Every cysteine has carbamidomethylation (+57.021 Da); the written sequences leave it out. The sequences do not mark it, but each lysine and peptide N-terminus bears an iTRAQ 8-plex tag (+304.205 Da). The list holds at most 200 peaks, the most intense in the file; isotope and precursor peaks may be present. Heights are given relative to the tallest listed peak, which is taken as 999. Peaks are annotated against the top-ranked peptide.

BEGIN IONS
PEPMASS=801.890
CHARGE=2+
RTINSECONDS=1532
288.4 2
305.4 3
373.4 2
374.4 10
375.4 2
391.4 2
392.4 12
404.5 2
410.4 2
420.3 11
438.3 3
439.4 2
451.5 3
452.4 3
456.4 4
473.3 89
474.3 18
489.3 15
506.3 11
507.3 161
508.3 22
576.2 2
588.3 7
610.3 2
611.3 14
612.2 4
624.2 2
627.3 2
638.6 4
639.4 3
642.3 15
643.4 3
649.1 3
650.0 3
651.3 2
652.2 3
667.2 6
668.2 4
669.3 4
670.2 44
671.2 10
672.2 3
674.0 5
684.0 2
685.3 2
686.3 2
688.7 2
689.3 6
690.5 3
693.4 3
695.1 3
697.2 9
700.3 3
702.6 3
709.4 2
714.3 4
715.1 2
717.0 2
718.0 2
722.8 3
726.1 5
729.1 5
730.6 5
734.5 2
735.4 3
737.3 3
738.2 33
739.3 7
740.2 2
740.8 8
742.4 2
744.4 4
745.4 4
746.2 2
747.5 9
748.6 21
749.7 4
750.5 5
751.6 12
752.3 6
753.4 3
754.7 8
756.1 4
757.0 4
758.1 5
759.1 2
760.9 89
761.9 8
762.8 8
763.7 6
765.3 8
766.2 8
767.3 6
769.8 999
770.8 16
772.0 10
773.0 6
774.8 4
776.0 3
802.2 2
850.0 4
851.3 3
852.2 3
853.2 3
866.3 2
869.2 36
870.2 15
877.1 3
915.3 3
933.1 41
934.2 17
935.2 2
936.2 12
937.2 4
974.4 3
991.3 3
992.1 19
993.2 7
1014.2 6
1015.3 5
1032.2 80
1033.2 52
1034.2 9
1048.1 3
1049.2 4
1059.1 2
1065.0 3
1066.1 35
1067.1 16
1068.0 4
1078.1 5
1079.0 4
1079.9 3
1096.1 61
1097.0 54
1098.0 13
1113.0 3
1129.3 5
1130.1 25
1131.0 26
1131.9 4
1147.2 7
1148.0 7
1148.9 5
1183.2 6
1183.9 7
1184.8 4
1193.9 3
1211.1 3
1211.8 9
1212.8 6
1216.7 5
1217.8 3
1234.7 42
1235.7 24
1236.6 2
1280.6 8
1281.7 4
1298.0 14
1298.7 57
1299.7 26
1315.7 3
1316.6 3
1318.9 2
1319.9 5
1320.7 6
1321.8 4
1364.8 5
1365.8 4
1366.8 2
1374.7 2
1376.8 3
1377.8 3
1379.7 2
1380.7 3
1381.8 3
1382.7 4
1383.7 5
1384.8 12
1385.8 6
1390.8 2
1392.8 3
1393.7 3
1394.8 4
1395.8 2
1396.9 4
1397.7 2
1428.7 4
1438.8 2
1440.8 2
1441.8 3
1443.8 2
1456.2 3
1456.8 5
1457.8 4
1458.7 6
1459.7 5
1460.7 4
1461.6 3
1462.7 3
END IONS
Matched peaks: {"473.3": "y4+", "474.3": "y4+ 13C", "507.3": "b2+", "508.3": "b2+ 13C", "670.2": "b3+", "671.2": "b3+ 13C"}
Hits: {"SDYPM(ox)TDGQLR": "90%"}
PTMs: oxidation on M5; Molecular formula: C60[13C]7H107N18[15N]O24S; Matched intensity: 12%; Cleavages seen: 3 of 10; Precursor neutral mass: 1601.765 Da; Stretches of unproven order: S1-D2, P4-D7, G8-R11

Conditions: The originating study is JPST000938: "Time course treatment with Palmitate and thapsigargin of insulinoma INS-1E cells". Source species: Rattus rattus. Sample details: material: INS-1E insulinoma cells; strain: INS-1E. Proteolysis was carried out with trypsin. Setup: LTQ Orbitrap Velos, CID. Fragments were measured at unit resolution, so match them within 0.5 m/z.